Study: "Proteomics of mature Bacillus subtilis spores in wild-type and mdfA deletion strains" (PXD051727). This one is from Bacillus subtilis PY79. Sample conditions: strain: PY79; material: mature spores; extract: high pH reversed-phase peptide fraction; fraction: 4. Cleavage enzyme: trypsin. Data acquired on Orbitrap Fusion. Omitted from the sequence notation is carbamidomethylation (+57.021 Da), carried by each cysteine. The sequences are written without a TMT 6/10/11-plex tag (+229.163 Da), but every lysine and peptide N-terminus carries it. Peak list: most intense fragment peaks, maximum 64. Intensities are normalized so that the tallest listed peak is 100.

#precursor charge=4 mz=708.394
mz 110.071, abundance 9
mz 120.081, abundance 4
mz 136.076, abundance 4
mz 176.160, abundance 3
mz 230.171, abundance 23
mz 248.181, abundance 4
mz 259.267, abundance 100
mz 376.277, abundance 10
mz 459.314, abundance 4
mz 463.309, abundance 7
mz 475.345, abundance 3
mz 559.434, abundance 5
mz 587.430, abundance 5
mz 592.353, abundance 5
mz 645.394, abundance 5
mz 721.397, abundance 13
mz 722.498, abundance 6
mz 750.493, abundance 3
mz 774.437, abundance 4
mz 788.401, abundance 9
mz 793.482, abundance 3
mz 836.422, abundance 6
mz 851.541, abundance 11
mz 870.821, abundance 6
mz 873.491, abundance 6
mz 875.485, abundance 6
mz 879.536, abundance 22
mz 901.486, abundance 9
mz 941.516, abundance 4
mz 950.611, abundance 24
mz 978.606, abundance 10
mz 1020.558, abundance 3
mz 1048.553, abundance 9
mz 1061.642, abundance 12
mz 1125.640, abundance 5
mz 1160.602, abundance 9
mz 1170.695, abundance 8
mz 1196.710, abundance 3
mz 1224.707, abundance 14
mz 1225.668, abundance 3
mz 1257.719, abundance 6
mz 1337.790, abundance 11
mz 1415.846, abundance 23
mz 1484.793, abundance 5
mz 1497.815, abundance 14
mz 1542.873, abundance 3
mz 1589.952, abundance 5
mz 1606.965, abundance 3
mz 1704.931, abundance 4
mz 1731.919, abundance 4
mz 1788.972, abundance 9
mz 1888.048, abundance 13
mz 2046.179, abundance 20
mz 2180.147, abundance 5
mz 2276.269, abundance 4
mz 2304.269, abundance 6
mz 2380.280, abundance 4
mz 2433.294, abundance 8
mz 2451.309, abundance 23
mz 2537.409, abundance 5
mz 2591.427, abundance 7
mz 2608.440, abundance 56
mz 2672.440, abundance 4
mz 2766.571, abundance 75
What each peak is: 376.277: y1 | 463.309: y2 | 592.353: y3 | 721.397: y4 | 836.422: y5 | 1160.602: y8 | 1542.873: y11 | 587.430: b1 | 750.493: b2 | 879.536: b3 | 978.606: b4 | 1125.640: b5 | 1788.972: y13-CH4SO | 1888.048: y14-CH4SO | 2180.147: y16-CH4SO | 1061.642: b5-CH4SO | 1224.707: b6-CH4SO | 1337.790: b7-CH4SO | 2046.179: b13-CH4SO | 2304.269: b15-CH4SO | 559.434: a1 | 722.498: a2 | 851.541: a3 | 950.611: a4 | 136.076: Y immonium | 230.171: whole tag
First choice: KYEVM[+15.9949]YIIRPNIDEESK (99%)
Molecular formula: C119[13C]12H211N26[15N]3O37S; Share of listed intensity explained: 36%